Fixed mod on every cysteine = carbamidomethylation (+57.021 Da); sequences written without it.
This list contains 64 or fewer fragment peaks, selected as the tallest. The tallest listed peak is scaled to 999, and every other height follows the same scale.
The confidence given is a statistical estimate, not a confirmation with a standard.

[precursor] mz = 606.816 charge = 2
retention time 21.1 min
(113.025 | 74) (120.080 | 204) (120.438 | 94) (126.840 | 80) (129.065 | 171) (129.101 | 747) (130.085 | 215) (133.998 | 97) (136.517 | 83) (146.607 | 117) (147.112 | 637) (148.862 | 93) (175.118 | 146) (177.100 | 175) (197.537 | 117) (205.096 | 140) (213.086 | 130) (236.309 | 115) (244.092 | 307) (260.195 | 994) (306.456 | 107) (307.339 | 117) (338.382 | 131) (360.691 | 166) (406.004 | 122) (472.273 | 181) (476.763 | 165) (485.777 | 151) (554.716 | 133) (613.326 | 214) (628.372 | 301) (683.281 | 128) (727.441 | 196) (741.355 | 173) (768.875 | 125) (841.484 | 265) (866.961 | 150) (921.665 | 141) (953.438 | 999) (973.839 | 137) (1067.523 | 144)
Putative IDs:
#1 GADQNVRPDLK (confidence 99%)
Calculated monoisotopic mass: 1211.6258 Da; Share of listed intensity explained: 61%; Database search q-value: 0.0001; From protein: Polygalacturonase-like protein Glycoside hydrolase family 28 (Fjoh_4115, A5FCE9); Taxon: Flavobacterium johnsoniae; Stretches of unproven order: G1-A2, P8-D9
Annotated peaks: 953.438 (b9), 260.195 (y2), 129.101 (y1-H2O), 147.112 (y1), 244.092 (b3), 628.372 (y5), 841.484 (y7), 130.085 (y1-NH3), 727.441 (y6), 472.273 (y4), 741.355 (b7), 129.065 (b2), 476.763 (y8-NH3++), 213.086 (internal PD)

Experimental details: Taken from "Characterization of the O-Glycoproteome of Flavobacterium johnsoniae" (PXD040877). Source species: Flavobacterium johnsoniae UW101. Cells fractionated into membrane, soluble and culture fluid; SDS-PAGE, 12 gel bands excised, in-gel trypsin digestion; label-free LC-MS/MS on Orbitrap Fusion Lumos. Sample conditions: strain: UW101; material: soluble fraction; extract: SDS-PAGE gel bands, trypsin digest. Protein cleavage by trypsin. The mass spectrometer used for acquisition was Orbitrap Fusion Lumos.